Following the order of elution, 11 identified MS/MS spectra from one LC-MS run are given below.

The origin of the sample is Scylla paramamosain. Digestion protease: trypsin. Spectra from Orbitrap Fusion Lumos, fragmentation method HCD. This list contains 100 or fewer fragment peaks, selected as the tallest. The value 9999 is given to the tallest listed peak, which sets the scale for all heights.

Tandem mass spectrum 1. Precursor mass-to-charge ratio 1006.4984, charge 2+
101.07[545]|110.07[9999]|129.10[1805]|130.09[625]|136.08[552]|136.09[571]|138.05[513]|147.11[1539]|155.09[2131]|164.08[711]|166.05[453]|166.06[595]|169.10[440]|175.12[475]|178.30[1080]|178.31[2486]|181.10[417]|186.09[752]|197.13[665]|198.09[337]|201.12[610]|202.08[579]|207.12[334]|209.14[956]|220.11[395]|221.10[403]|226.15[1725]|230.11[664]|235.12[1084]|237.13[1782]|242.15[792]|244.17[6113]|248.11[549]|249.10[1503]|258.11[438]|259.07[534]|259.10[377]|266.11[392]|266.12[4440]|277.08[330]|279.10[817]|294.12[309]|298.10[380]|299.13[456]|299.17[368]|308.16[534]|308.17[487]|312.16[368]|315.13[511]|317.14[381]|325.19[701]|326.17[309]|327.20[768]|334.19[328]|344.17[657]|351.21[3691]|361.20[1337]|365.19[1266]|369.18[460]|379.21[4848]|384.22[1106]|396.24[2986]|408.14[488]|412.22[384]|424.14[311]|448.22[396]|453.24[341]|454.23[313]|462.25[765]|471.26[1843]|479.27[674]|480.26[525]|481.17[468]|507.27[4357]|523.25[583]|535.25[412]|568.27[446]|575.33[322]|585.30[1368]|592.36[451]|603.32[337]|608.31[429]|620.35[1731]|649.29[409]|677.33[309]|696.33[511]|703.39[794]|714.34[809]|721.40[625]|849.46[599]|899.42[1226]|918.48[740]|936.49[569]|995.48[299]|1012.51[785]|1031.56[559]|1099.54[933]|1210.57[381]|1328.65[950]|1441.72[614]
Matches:
* AAVHQLTQSLGQENSGM[Oxidation]PK | very high, 99%
Formula: C83H138N26O30S; Protein's organism: Scylla paramamosain
Fragment assignments: imm. Q = 101.07, imm. H = 110.07, y1-H2O+ = 129.10, y1-NH3+ = 130.09, y1+ = 147.11, y2-H2O+ = 226.15, b3+ = 242.15, y2+ = 244.17, internal NSG = 259.10, internal TQS-H2O = 299.13, internal LGQ = 299.17, internal AVH = 308.17, internal GQE = 315.13, internal TQS = 317.14, y3-CH4SO+ = 327.20, a4+ = 351.21, b4-H2O+ = 361.20, internal VHQ = 365.19, b4+ = 379.21, y4-CH4SO+ = 384.22, y4+ = 448.22, y5-CH4SO+ = 471.26, a5+ = 479.27, internal HQLT = 480.26, b5+ = 507.27, y5+ = 535.25, y6-CH4SO+ = 585.30, a6+ = 592.36, b6-NH3+ = 603.32, b6+ = 620.35, y6+ = 649.29, b7-H2O+ = 703.39, y7-CH4SO+ = 714.34, b7+ = 721.40, b8+ = 849.46, y9-CH4SO+ = 899.42, b9-H2O+ = 918.48, b9+ = 936.49, y10-CH4SO+ = 1012.51, b10-H2O+ = 1031.56, y11-CH4SO+ = 1099.54, y13-CH4SO+ = 1328.65, y14-CH4SO+ = 1441.72

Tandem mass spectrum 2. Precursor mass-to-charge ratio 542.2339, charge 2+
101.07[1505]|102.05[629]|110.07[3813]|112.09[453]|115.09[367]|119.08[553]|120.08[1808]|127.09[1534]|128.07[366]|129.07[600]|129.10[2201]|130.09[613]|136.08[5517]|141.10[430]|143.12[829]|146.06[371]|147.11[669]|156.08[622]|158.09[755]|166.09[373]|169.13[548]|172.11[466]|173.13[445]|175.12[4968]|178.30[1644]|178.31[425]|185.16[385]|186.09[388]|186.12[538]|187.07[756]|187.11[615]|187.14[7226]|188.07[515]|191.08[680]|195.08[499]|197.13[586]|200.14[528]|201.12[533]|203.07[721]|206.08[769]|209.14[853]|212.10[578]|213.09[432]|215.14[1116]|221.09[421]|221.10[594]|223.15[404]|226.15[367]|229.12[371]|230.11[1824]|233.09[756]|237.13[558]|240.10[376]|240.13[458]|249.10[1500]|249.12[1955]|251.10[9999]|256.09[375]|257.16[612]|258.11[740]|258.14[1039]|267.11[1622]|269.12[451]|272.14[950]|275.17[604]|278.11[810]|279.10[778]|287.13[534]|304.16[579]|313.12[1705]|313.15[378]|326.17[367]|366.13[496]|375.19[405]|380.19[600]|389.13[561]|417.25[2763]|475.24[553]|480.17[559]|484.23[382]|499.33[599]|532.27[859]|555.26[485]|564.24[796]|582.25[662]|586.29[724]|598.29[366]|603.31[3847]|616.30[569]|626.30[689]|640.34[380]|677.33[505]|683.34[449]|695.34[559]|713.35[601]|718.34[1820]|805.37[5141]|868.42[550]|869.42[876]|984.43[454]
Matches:
* DYSDADLER | very high, 99%
Formula: C44H66N12O20
Fragment assignments: imm. E = 102.05, imm. R-NH3 = 112.09, imm. Y = 136.08, y1-NH3+ = 158.09, y1+ = 175.12, a2+ = 251.10, b2+ = 279.10, y2-NH3+ = 287.13, y2+ = 304.16, b3+ = 366.13, internal SDAD = 389.13, y3+ = 417.25, y4+ = 532.27, y5-NH3+ = 586.29, y5+ = 603.31, y6+ = 718.34, y7+ = 805.37

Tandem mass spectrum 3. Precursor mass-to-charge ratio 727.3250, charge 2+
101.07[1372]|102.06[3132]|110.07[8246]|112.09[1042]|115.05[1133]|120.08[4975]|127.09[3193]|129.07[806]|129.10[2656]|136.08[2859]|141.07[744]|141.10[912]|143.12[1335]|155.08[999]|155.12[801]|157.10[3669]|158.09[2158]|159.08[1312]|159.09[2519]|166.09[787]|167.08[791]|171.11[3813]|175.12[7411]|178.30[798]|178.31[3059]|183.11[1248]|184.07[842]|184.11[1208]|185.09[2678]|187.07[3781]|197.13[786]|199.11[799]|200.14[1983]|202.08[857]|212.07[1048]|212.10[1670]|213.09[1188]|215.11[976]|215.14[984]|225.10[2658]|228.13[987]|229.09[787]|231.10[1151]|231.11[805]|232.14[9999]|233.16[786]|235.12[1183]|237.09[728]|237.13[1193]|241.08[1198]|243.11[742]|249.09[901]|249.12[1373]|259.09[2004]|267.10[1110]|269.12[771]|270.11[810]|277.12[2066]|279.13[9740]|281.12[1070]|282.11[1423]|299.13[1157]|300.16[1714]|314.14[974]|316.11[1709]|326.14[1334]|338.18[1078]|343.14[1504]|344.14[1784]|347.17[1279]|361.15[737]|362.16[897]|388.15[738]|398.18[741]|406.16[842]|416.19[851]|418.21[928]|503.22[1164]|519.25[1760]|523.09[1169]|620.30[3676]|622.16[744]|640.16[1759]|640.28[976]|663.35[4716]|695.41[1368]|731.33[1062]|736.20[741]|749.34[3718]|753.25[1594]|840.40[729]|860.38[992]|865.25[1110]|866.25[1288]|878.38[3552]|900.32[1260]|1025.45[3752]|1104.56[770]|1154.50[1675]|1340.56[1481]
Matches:
* LGEEFEETTADGR | very high, 99%
Formula: C60H92N16O26
Fragment assignments: imm. E = 102.06, imm. R-NH3 = 112.09, imm. F = 120.08, a2+ = 143.12, y1-NH3+ = 158.09, b2+ = 171.11, y1+ = 175.12, y2-NH3+ = 215.11, y2+ = 232.14, b3+ = 300.16, internal GEE = 316.11, y3+ = 347.17, internal EEF-H2O = 388.15, internal EEF = 406.16, y4+ = 418.21, y5+ = 519.25, y6+ = 620.30, y7-H2O+ = 731.33, y7+ = 749.34, y8-H2O+ = 860.38, y8+ = 878.38, y9+ = 1025.45, y10+ = 1154.50, y12+ = 1340.56

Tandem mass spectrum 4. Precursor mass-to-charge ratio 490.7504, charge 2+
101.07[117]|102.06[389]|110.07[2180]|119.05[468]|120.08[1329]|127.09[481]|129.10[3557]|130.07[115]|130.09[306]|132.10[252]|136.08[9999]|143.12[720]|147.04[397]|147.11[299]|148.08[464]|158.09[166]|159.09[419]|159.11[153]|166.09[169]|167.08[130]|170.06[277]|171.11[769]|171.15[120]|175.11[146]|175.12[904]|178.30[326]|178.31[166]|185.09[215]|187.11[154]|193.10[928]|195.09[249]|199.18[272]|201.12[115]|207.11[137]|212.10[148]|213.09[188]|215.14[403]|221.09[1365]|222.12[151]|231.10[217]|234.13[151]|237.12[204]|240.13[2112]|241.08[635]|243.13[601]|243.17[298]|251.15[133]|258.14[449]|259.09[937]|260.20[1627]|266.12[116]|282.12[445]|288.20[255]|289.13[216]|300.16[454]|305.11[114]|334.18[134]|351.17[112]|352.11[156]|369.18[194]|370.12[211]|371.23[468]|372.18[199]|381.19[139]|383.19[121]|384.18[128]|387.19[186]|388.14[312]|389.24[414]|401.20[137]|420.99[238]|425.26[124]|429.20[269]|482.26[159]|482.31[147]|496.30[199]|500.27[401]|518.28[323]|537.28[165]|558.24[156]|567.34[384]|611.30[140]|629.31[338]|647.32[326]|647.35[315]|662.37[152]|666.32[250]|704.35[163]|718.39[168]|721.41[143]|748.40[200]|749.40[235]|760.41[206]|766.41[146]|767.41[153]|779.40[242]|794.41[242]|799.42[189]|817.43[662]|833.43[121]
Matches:
* YGLEEEKL | very high, 99%
Formula: C44H69N9O16; Protein's organism: Scylla paramamosain
Fragment assignments: imm. E = 102.06, y1+ = 132.10, imm. Y = 136.08, a2+ = 193.10, b2+ = 221.09, y2-NH3+ = 243.17, y2+ = 260.20, internal GLE = 300.16, b3+ = 334.18, internal EEK-H2O = 369.18, internal EEE-H2O = 370.12, y3-H2O+ = 371.23, internal LEE = 372.18, internal EEK = 387.19, internal EEE = 388.14, y3+ = 389.24, internal GLEE = 429.20, y4-H2O+ = 500.27, y4+ = 518.28, y5-H2O+ = 629.31, y5+ = 647.32, y6+ = 760.41, y7-H2O+ = 799.42, y7+ = 817.43

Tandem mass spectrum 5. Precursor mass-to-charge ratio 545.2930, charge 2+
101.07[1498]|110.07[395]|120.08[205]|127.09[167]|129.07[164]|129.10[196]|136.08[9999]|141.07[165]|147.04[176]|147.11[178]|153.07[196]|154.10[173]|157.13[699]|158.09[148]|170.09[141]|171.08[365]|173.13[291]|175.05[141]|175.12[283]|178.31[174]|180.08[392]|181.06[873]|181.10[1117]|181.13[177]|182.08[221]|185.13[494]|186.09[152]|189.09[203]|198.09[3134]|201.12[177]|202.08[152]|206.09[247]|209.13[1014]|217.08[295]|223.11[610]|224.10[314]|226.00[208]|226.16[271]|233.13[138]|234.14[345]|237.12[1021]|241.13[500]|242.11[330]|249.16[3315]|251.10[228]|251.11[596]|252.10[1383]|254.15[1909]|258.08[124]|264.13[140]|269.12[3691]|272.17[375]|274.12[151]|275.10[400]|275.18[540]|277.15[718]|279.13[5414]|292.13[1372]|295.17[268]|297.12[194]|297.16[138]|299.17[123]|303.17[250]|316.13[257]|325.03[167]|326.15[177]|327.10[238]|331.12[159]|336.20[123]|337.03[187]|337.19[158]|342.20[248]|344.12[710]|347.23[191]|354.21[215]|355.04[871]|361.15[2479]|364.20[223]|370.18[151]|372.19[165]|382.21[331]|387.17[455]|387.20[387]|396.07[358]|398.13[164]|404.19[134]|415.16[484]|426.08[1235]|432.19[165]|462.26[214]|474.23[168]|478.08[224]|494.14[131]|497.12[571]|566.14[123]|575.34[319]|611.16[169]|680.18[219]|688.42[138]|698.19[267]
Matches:
* TDNAILDISK | high, 90%
Formula: C46H80N12O18; Protein's organism: Scylla paramamosain
Fragment assignments: y1-H2O+ = 129.10, y1+ = 147.11, a2+ = 189.09, b2+ = 217.08, y2+ = 234.14, b3+ = 331.12, y6-NH3++ = 336.20, y3+ = 347.23, y4+ = 462.26, y5+ = 575.34, y6+ = 688.42

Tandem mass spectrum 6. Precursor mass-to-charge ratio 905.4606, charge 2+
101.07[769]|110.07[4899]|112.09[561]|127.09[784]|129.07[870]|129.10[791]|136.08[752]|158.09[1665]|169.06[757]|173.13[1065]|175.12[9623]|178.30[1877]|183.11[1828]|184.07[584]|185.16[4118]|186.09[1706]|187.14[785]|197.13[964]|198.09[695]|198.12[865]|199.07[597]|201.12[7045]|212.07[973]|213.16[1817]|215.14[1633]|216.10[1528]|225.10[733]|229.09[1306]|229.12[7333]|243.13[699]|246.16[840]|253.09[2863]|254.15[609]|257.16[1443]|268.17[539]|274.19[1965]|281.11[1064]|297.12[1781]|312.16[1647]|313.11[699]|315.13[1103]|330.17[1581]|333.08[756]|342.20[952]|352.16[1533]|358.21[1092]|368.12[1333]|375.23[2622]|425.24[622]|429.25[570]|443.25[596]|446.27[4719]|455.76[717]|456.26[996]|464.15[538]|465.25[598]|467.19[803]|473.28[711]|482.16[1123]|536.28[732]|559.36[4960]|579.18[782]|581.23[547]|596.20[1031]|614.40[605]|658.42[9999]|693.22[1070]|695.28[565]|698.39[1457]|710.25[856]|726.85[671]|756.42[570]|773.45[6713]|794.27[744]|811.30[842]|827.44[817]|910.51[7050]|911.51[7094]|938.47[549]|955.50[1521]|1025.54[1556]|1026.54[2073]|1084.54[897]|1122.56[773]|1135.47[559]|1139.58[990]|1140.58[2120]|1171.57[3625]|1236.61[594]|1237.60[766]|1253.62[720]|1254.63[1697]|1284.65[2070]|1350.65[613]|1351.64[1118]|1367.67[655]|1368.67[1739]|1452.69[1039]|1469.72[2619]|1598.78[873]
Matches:
* IDITNNNDHDVLATVR | very high, 99%
Formula: C75H124N24O28; Protein's organism: Scylla paramamosain
Fragment assignments: imm. H = 110.07, imm. R-NH3 = 112.09, y1-NH3+ = 158.09, y1+ = 175.12, internal VL-CO = 185.16, internal IT-CO = 187.14, internal IT-H2O = 197.13, internal TN-H2O = 198.09, a2+ = 201.12, internal VL = 213.16, internal IT = 215.14, internal TN = 216.10, internal DH-CO = 225.10, internal NN = 229.09, b2+ = 229.12, internal DH = 253.09, y2-NH3+ = 257.16, y2+ = 274.19, internal DIT-H2O = 312.16, internal DIT = 330.17, b3+ = 342.20, internal HDV = 352.16, y3-NH3+ = 358.21, internal DHD = 368.12, y3+ = 375.23, b4-H2O+ = 425.24, y4-NH3+ = 429.25, b4+ = 443.25, y4+ = 446.27, y8++ = 455.76, internal HDVL = 465.25, internal DHDV = 467.19, internal NDHD = 482.16, y5+ = 559.36, y6+ = 658.42, y7-NH3+ = 756.42, y7+ = 773.45, y8+ = 910.51, y8+ 13C = 911.51, y9+ = 1025.54, y10-NH3+ = 1122.56, b10-NH3+ = 1135.47, y10+ = 1139.58, y11-NH3+ = 1236.61, y11-NH3+ 13C = 1237.60, y11+ = 1253.62, y12-NH3+ = 1350.65, y12+ = 1367.67

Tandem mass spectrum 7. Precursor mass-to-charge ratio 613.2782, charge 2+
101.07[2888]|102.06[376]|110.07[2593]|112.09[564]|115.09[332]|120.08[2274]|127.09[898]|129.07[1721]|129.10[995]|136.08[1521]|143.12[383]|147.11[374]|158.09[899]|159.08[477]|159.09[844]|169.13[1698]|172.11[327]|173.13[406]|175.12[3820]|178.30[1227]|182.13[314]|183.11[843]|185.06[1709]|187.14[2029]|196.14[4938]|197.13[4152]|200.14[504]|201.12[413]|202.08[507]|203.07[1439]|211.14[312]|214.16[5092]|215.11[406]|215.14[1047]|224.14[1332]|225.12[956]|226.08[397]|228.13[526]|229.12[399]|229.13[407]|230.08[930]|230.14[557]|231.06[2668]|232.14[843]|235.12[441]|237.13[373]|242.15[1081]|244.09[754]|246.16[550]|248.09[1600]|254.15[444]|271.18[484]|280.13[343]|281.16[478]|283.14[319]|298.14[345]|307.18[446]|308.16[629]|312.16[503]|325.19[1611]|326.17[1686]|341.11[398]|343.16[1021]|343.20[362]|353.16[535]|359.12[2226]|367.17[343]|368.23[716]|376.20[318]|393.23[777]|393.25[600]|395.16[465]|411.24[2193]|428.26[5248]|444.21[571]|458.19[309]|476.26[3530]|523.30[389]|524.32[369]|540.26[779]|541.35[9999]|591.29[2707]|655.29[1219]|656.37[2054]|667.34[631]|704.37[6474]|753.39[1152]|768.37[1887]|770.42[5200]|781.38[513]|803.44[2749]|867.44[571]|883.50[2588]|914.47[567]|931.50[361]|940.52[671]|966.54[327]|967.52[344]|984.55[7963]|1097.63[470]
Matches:
* DDQVLDM[Oxidation]FAR | high, 90%
Formula: C51H80N14O19S
Fragment assignments: imm. Q = 101.07, imm. R-NH3 = 112.09, imm. F = 120.08, y1-NH3+ = 158.09, y1+ = 175.12, a2+ = 203.07, y2-NH3+ = 229.13, b2+ = 231.06, y2+ = 246.16, b3-H2O+ = 341.11, b3+ = 359.12, y3-NH3+ = 376.20, y3+ = 393.23, b4+ = 458.19, y4-CH4SO+ = 476.26, y4+ = 540.26, y5-CH4SO+ = 591.29, y5+ = 655.29, y6-CH4SO+ = 704.37, y6+ = 768.37, y7-CH4SO+ = 803.44, y7+ = 867.44, y8-CH4SO+ = 931.50

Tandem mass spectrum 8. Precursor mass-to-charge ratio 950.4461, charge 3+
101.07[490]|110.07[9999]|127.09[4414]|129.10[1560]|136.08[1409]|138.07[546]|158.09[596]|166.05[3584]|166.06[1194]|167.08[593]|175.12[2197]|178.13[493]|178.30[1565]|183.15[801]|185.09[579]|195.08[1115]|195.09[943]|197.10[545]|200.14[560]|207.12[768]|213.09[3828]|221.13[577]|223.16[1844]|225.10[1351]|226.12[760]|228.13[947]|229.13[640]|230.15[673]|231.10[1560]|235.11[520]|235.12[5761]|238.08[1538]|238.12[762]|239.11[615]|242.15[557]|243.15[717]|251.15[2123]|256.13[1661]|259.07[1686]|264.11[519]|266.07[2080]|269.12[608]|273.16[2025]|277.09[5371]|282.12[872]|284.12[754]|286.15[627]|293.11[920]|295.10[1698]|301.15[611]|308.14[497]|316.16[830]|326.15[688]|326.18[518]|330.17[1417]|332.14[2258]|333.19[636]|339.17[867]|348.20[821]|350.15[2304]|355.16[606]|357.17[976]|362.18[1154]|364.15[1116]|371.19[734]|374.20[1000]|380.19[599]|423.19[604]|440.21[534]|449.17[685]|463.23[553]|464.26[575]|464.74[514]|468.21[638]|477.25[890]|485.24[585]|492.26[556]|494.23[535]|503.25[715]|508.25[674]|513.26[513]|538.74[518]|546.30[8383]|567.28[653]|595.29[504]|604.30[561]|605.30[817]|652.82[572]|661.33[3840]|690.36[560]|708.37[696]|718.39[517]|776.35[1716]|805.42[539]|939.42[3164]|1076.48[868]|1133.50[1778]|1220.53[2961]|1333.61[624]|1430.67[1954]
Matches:
* DPHLEQLSHTFNPLSGHYDDGGVSAR | very high, 99%
Formula: C123H181N37O42; Protein's organism: Scylla paramamosain
Fragment assignments: imm. Q = 101.07, imm. H = 110.07, imm. Y = 136.08, y1-NH3+ = 158.09, y1+ = 175.12, a2+ = 185.09, b2-H2O+ = 195.08, b2+ = 213.09, y2-NH3+ = 229.13, internal SGH-H2O = 264.11, internal SGH = 282.12, internal GGVS = 301.15, internal SHT-H2O = 308.14, y3-NH3+ = 316.16, internal SHT = 326.15, b3-H2O+ = 332.14, y3+ = 333.19, internal PHL = 348.20, b3+ = 350.15, internal HLE-H2O = 362.18, internal LEQ = 371.19, internal HLE = 380.19, b4+ = 463.23, internal PHLE = 477.25, internal PLSGH = 492.26, internal HLEQ = 508.25, y10++ = 538.74, y6+ = 546.30, internal PHLEQ = 605.30, y7+ = 661.33, internal PHLEQL = 718.39, y8+ = 776.35, y9+ = 939.42, y10+ = 1076.48, y11+ = 1133.50, y12+ = 1220.53, y13+ = 1333.61, y14+ = 1430.67

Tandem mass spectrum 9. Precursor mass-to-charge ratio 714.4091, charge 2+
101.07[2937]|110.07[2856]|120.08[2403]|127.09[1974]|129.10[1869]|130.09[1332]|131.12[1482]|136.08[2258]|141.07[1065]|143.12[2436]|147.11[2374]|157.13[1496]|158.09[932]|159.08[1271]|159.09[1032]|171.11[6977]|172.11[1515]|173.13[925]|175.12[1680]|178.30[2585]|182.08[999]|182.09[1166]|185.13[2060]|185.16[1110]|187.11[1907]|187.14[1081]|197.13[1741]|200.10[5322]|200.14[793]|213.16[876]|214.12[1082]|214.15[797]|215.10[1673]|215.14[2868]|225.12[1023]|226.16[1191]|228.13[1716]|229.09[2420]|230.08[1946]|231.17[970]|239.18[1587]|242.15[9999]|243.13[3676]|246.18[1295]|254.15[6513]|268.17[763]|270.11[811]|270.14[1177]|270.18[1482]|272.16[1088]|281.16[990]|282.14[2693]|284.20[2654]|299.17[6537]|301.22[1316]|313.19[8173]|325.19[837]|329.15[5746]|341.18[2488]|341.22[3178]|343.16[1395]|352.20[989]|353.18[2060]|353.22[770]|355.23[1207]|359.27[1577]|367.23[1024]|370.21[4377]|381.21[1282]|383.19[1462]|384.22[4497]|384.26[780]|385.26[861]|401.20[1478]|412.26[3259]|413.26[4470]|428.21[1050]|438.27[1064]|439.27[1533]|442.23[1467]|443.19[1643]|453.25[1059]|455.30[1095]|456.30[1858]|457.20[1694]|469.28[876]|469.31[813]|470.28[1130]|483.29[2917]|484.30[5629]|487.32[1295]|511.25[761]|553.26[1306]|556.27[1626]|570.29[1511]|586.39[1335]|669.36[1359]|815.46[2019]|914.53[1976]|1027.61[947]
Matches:
* GTIEIVNDVQLVK | high, 90%
Formula: C63H110N16O21; Protein's organism: Scylla paramamosain
Fragment assignments: imm. Q = 101.07, y1-H2O+ = 129.10, y1-NH3+ = 130.09, b2-H2O+ = 141.07, y1+ = 147.11, b2+ = 159.08, y2+ = 246.18, b3-H2O+ = 254.15, b3+ = 272.16, y3+ = 359.27, b4-H2O+ = 383.19, b4+ = 401.20, y4-H2O+ = 469.31, y4+ = 487.32, y5+ = 586.39, y7+ = 815.46, y8+ = 914.53, y9+ = 1027.61

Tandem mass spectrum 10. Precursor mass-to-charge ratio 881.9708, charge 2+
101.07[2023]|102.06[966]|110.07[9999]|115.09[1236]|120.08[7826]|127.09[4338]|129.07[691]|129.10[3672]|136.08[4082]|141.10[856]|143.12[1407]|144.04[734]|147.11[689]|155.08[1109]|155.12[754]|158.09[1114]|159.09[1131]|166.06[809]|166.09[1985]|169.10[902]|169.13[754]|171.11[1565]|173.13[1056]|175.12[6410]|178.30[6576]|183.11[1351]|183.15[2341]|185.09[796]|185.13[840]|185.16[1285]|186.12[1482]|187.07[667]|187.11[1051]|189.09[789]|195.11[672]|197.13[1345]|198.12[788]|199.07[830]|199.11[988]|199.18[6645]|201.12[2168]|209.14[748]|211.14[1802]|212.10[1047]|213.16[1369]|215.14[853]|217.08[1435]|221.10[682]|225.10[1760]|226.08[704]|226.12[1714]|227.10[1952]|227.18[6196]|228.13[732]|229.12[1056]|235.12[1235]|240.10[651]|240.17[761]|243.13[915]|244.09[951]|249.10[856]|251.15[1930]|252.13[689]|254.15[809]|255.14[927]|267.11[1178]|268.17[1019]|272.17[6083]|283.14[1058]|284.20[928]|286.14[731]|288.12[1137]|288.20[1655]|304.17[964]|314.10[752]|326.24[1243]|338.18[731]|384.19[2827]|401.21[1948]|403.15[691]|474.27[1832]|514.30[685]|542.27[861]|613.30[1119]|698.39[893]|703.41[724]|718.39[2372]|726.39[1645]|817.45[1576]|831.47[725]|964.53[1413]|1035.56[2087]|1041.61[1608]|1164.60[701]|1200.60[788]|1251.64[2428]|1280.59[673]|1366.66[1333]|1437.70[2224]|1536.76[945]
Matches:
* ILVADSEAFVGFLPER | very high, 99%
Formula: C82H127N19O24; Protein's organism: Scylla paramamosain
Fragment assignments: imm. E = 102.06, imm. F = 120.08, y1-NH3+ = 158.09, y1+ = 175.12, a2+ = 199.18, b2+ = 227.18, internal LVA = 284.20, internal VAD = 286.14, internal SEA = 288.12, y2+ = 304.17, b3+ = 326.24, y3-NH3+ = 384.19, y3+ = 401.21, internal ADSE = 403.15, y4+ = 514.30, y6+ = 718.39, y7+ = 817.45, y8+ = 964.53, y9+ = 1035.56, y10+ = 1164.60, y11+ = 1251.64, y12+ = 1366.66, y13+ = 1437.70, y14+ = 1536.76

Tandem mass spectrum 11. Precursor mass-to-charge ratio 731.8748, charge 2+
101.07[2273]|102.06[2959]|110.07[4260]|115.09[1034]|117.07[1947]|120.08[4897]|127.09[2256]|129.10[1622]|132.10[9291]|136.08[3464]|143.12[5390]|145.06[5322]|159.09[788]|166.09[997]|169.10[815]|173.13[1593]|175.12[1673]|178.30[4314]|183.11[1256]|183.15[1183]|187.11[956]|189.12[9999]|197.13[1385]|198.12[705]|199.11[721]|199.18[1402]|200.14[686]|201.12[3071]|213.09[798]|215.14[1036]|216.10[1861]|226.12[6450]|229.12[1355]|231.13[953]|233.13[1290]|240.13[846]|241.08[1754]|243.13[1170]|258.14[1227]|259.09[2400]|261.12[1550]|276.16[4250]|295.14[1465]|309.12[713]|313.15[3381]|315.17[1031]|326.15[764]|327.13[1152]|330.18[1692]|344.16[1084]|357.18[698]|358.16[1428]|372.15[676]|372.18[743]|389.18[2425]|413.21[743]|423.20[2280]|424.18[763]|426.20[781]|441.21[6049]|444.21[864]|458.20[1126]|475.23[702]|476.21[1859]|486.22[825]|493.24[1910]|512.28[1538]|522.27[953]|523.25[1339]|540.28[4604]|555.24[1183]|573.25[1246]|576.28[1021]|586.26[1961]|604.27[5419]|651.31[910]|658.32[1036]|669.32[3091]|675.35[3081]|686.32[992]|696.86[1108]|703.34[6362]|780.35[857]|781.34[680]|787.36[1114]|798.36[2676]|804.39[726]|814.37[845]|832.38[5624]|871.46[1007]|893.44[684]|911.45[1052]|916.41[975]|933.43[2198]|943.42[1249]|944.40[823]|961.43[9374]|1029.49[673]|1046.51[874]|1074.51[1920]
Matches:
* YPQSQVEEIISGL | very high, 99%
Formula: C65H103N15O23; Protein's organism: Scylla paramamosain
Fragment assignments: imm. Q = 101.07, imm. E = 102.06, y1+ = 132.10, imm. Y = 136.08, y2+ = 189.12, a2+ = 233.13, y3-H2O+ = 258.14, b2+ = 261.12, y3+ = 276.16, internal PQS-H2O = 295.14, internal PQS = 313.15, internal SQV = 315.17, internal QSQ-H2O = 326.15, internal QSQ = 344.16, internal QVE = 357.18, internal VEE = 358.16, b3-NH3+ = 372.15, internal EEI = 372.18, b3+ = 389.18, internal PQSQ = 441.21, internal SQVE = 444.21, b4-H2O+ = 458.20, b4+ = 476.21, internal QVEE = 486.22, internal PQSQV = 540.28, a5+ = 576.28, b5-H2O+ = 586.26, b5+ = 604.27, internal PQSQVE = 669.32, a6+ = 675.35, b6-NH3+ = 686.32, b6+ = 703.34, a7+ = 804.39, b7-H2O+ = 814.37, b7+ = 832.38, a8+ = 933.43, b8-H2O+ = 943.42, b8-NH3+ = 944.40, b8+ = 961.43, a9+ = 1046.51, b9+ = 1074.51